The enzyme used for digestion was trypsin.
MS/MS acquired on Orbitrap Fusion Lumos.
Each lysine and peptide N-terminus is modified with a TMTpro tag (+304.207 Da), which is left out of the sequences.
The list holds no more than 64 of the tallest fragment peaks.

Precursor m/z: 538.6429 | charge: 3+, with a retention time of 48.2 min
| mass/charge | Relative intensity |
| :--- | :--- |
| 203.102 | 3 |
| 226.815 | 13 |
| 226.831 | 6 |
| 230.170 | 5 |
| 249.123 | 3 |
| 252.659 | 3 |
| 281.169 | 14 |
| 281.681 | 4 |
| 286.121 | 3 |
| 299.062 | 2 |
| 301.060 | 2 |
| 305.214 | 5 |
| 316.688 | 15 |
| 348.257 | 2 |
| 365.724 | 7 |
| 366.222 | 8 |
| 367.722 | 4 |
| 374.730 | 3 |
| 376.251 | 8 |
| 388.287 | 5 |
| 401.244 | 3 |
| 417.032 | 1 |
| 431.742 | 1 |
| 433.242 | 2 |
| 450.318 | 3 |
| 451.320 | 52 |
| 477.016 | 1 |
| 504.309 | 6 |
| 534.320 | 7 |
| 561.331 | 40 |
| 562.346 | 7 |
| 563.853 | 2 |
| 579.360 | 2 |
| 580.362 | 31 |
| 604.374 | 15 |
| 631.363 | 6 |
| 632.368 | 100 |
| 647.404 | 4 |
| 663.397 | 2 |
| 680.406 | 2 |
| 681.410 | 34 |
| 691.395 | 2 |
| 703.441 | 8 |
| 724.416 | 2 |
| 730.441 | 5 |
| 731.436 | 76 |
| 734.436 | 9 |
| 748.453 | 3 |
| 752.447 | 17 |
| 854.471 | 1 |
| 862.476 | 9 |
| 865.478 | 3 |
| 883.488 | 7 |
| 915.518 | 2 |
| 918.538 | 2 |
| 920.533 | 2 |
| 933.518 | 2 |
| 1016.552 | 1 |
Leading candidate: AQGAVMATEK (confidence 99%)
Elemental formula: C57[13C]14H122N14[15N]4O21S | Monoisotopic mass: 1612.9104 Da | Error: -2.2 ppm | Matched intensity: 76%
Fragment ions:
y2-H2O^2	281.681
whole tag	305.214
a1	348.257
y4-H2O^2	367.722
b1	376.251
y5-H2O^2	433.242
y1	451.320
b2	504.309
b3	561.331
y2-H2O	562.346
y2	580.362
a4	604.374
b4	632.368
y3-H2O	663.397
y3	681.410
a5	703.441
b5	731.436
y4-H2O	734.436
y4	752.447
b6	862.476
y5-H2O	865.478
y5	883.488
b7	933.518
b8-H2O	1016.552